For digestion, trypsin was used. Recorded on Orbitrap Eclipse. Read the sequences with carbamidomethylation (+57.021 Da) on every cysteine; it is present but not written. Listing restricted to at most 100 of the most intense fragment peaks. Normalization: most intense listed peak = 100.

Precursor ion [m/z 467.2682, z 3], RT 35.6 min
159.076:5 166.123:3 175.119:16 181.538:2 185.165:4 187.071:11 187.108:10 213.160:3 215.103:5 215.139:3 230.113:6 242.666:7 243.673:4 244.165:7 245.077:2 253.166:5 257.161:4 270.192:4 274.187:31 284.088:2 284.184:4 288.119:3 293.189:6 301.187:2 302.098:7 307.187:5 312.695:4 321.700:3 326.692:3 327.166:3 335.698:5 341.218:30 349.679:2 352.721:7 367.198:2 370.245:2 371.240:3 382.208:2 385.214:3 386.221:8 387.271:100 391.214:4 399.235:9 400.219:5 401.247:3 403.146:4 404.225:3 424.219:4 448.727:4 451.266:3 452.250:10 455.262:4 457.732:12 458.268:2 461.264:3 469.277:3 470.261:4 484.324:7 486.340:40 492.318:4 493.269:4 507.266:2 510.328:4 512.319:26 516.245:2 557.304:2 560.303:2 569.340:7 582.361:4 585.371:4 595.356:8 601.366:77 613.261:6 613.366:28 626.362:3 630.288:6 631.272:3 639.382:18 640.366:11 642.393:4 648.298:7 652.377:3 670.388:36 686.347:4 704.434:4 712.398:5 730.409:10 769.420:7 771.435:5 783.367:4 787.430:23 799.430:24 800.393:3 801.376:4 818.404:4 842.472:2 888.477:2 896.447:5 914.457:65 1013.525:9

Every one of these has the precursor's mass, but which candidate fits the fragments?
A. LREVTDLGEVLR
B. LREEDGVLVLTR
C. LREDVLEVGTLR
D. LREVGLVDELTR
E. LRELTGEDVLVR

E
How many b and y ions does each candidate match? 6 for A, 3 for B, 3 for C, 3 for D and 23 for E.

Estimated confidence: high
Labelled peaks: y3 387.271, y5 601.366, b8 914.457, y4 486.340, b6 670.388, y2 274.187, b5 613.366, b4 512.319, b7 799.430, y7 787.430, y1 175.119, b8²⁺ 457.732, internal GE 187.071, internal DV-CO 187.108, y6 730.409, b9 1013.525, b3 399.235, b5-H2O 595.356, y7-H2O 769.420, a4 484.324, internal GED 302.098, b5²⁺ 307.187, b7²⁺ 400.219, b8-H2O 896.447, b2-NH3 253.166, internal TG 159.076, b6²⁺ 335.698, internal DV 215.103, a7 771.435, y6-H2O 712.398, a5 585.371, b7-H2O²⁺ 391.214, b8-H2O²⁺ 448.727, b2 270.192, y2-NH3 257.161, y4²⁺ 243.673, a6 642.393, internal VL-CO 185.165, internal TGED 403.146, precursor-H2O³⁺ 461.264, b6-H2O 652.377, b6-H2O²⁺ 326.692, internal VL 213.160, internal LT 215.139, a3 371.240, y7-H2O²⁺ 385.214, internal TGE 288.119, y8 888.477, b3-NH3 382.208, internal ED 245.077, y3-NH3 370.245, y5²⁺ 301.187, internal GED-H2O 284.088, b9²⁺ 507.266